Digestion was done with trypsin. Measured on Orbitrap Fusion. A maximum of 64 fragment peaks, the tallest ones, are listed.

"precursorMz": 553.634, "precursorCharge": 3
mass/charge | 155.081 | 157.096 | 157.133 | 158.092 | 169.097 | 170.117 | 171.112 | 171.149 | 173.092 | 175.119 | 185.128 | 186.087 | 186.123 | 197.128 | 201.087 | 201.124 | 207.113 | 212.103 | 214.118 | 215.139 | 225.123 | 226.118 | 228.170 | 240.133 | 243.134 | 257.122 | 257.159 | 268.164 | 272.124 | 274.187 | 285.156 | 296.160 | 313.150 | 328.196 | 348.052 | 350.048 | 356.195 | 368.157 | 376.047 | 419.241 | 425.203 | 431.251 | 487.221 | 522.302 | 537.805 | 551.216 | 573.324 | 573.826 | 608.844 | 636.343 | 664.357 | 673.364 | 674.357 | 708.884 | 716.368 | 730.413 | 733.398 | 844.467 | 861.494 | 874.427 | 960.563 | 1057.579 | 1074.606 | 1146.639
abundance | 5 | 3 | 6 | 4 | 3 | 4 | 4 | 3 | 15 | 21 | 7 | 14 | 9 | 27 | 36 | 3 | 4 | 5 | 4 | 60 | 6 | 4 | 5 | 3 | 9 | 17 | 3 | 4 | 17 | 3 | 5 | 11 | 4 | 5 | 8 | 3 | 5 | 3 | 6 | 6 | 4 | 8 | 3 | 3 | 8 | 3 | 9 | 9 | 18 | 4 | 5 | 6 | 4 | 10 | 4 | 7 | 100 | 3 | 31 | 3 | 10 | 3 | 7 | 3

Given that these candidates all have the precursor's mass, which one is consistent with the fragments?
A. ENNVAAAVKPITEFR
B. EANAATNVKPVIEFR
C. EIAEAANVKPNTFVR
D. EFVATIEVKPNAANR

Answer: C
In terms of matched b and y ions, the counts are 2 for A, 3 for B, 15 for C and 1 for D.

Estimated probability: 99%
Assignments: 157.133 (int. IA-CO) | 158.092 (y1-NH3) | 173.092 (int. AE-CO) | 175.119 (y1) | 185.128 (int. IA) | 186.087 (int. AN) | 186.123 (int. NV-CO) | 201.087 (int. AE) | 212.103 (int. PN) | 214.118 (int. NV) | 215.139 (a2) | 225.123 (b2-H2O) | 228.170 (int. VK) | 243.134 (b2) | 257.122 (int. AAN) | 257.159 (y2-NH3) | 272.124 (int. AEA) | 274.187 (y2) | 285.156 (int. ANV) | 296.160 (b3-H2O) | 313.150 (int. PNT) | 356.195 (int. AANV) | 425.203 (b4-H2O) | 431.251 (y7 2+) | 522.302 (y4) | 537.805 (y9 2+) | 573.324 (y10 2+) | 573.826 (y10 2+ isotope) | 608.844 (y11 2+) | 636.343 (y5) | 664.357 (y12-H2O 2+) | 673.364 (y12 2+) | 708.884 (y13 2+) | 716.368 (y6-NH3) | 733.398 (y6) | 844.467 (y7-NH3) | 861.494 (y7) | 960.563 (y8) | 1057.579 (y9-NH3) | 1074.606 (y9)